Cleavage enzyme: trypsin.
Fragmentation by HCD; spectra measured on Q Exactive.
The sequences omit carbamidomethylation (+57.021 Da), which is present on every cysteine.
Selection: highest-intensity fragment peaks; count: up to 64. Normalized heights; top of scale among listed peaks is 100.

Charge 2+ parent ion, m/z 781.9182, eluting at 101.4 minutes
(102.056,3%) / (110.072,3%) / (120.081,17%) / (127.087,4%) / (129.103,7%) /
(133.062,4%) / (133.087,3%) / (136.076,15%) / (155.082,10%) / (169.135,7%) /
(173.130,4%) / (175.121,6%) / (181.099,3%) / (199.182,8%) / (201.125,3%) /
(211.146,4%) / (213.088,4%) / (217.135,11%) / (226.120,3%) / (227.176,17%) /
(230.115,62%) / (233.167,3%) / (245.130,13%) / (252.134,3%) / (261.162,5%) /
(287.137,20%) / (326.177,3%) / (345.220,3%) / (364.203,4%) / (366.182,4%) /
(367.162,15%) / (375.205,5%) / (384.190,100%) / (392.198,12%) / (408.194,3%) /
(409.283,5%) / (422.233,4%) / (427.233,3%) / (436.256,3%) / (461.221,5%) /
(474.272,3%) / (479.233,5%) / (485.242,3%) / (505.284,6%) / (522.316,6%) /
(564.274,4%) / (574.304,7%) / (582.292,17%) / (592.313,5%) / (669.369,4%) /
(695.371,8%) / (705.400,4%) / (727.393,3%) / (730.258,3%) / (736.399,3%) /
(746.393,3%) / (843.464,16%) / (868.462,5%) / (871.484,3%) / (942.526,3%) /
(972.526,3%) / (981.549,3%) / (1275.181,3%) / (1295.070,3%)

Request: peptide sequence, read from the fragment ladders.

Given a precursor m/z of 781.9182 and a charge of 2+, the neutral mass equals 1561.822 Da.

y ions: C-terminus first, starting mass water plus a proton (19.018):
y1 133.062: +114.044 = N
y2 230.115: +97.053 = P
y3 287.137: +57.022 = G
y4 384.190: +97.053 = P
y5 485.242: +101.052 = T
y6 582.292: +97.050 = P
y7 695.371: +113.079 = L/I
From the last y ion to the intact peptide (MH+): 867.46 = unidentified residues

Beginning at a proton (1.007), read the b ions from the N-terminus:
b2 227.176: +226.169 = a mass that would fit L/I + L/I
b? 868.462: +641.286 = unidentified residues
b? 981.549: +113.087 = L/I

What the steps support is [226.169 Da][641.286 Da]LPTPGPN; they leave the rest open. L is written for L/I.

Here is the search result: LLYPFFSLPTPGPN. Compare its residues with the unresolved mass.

- LL: calculated 226.168, observed 226.169
- YPFFS: calculated 641.285, observed 641.286
The peptide's calculated mass is 1561.818 Da.

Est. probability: 0.99
Ions assigned: 384.190 y4, 230.115 y2, 287.137 y3, 582.292 y6, 227.176 b2, 120.081 imm(F), 367.162 y4-NH3, 136.076 imm(Y), 245.130 internal-PF, 392.198 internal-PFF, 217.135 internal-PF-CO, 155.082 internal-PG, 199.182 a2, 695.371 y7, 592.313 internal-PFFSL, 479.233 internal-PFFS, 868.462 b7, 213.088 y2-NH3, 173.130 internal-SL-CO, 133.062 y1, 127.087 internal-PG-CO, 564.274 y6-H2O, 211.146 internal-LP, 366.182 y4-H2O, 485.242 y5, 201.125 internal-SL, 981.549 b8, 252.134 internal-PGP, 408.194 internal-YPF